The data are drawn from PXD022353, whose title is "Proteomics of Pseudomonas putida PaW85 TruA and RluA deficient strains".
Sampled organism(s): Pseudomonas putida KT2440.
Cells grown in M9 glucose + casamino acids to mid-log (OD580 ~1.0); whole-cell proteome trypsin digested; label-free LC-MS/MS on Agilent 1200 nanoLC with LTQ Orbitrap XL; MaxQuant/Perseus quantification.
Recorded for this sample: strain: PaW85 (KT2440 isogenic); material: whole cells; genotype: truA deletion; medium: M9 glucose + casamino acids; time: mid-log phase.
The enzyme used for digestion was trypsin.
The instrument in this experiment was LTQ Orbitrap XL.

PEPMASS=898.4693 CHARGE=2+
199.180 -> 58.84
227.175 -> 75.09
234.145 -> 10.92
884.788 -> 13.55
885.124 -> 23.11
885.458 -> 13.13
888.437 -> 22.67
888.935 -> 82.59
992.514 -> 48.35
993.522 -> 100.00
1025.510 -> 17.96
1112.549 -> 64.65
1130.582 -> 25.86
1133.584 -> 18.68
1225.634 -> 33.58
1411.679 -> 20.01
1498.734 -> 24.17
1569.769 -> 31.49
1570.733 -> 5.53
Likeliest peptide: ILASGELSSDVYEVVSK
Confidence: probable
Alternative assignments: n/a
Modified residues: none; Calculated mass: 1794.9251 Da; Mass error: -0.6 ppm; Bonds covered: 7 of 16; From protein: Aminopeptidase N (pepN, Q88LB8); Protein positions: 866-882; Precursor neutral mass: 1794.924 Da; Residues the ladder does not order: G5-E6, S9-V15, S16-K17
Peak labels: 199.18 = a(2), 227.18 = b(2), 234.15 = y(2), 1025.51 = y(9), 1112.55 = y(10), 1225.63 = y(11), 1411.68 = y(13), 1498.73 = y(14), 1569.77 = y(15)